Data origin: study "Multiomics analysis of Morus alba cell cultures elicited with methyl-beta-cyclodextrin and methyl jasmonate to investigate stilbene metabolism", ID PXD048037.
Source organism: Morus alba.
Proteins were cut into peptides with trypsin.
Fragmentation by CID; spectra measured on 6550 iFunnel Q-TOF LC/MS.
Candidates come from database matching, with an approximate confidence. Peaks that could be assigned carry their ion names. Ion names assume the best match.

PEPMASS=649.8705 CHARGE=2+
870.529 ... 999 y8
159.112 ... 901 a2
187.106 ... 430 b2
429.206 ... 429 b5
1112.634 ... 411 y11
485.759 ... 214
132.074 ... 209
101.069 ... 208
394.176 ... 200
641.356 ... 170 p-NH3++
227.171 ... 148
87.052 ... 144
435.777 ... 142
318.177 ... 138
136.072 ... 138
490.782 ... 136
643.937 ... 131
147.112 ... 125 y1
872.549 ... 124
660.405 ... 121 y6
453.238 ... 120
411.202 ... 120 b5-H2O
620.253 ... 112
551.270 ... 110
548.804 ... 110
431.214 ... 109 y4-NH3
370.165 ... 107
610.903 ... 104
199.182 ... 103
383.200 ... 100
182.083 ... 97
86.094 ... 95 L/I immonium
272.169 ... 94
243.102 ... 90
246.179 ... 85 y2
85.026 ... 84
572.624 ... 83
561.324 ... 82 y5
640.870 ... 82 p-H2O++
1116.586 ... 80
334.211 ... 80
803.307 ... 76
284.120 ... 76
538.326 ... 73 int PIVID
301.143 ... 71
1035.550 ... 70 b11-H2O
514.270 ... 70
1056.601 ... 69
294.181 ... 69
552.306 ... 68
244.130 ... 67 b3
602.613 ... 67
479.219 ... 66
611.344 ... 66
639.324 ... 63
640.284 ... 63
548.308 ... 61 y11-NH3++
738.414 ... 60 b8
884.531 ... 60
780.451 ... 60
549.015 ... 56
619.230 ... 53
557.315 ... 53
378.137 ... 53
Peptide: SVGGQPIVIDSVK (confidence 99%)
Modified residues: none; Formula: C57H99N15O19; Theoretical neutral mass: 1297.7242 Da; Matched intensity: 50%; Bond coverage: 7 of 12; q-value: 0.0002; Observed mass: 1297.726 Da; Residues the ladder does not order: S1-V2, G4-Q5, P6-I7, I9-S11